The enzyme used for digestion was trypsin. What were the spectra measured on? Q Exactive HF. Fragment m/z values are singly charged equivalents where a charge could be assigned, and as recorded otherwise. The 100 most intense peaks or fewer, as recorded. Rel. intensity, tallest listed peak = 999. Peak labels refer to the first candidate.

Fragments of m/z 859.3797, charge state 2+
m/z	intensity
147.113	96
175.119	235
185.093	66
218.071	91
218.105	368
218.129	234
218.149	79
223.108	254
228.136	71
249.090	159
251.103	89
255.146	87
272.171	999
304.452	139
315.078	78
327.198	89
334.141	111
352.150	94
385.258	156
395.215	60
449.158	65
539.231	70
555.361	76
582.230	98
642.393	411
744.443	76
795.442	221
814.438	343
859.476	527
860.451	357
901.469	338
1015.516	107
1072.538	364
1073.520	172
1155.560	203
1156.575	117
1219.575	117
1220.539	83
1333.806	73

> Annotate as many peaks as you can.
mz,ion
175.12,y1
272.17,y2
385.26,y3
555.36,y5
642.39,y6
814.44,y8
901.47,y9
1015.52,y10
1072.54,y11
1219.58,y12
251.10,b2
352.15,b3
255.15,y2-NH3
334.14,b3-H2O
223.11,a2
249.09,internal-TM(ox)

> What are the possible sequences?
SYTM(ox)M(ox)GNSGDSGLIPR
Match probability: 0.99

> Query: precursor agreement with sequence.
The error is +0.1 ppm, given a calculated m/z of 859.3796.

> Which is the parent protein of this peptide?
Kinesin-like protein KIF16B (KIF16B, Q96L93), residues 109 to 124.

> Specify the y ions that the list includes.
y1, y2, y3, y5, y6, y8, y9, y10, y11 and y12.